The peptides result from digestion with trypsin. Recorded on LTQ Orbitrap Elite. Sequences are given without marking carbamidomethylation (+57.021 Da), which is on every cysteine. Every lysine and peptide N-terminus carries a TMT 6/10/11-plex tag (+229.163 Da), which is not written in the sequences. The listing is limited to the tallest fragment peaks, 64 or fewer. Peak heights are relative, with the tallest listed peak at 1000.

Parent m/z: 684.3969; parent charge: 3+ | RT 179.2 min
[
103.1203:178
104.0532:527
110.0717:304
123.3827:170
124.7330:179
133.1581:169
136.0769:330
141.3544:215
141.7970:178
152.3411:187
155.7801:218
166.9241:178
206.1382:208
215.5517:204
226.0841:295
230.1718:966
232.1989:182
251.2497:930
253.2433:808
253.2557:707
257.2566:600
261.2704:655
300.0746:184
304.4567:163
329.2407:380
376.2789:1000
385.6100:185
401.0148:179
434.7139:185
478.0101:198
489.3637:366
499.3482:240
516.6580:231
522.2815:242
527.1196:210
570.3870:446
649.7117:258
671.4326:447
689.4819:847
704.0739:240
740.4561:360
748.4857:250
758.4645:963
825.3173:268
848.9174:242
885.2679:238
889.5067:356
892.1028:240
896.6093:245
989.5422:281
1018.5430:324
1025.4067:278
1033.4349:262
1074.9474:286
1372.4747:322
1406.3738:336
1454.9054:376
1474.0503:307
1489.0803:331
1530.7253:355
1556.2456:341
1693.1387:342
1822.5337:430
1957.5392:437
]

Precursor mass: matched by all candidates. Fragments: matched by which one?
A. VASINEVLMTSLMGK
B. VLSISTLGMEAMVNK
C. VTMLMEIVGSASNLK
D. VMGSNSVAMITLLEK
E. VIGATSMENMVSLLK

Candidate E. Series b and y, matched ions: 2 for A, 2 for B, 3 for C, 2 for D and 10 for E.

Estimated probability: 99%
Identified fragments:
- 104.0532: immonium M
- 230.1718: whole tag
- 329.2407: b1+
- 376.2789: y1+
- 489.3637: y2+
- 499.3482: b3+
- 570.3870: b4+
- 671.4326: b5+
- 689.4819: y4+
- 740.4561: b6-H2O+
- 758.4645: b6+
- 889.5067: b7+
- 1018.5430: b8+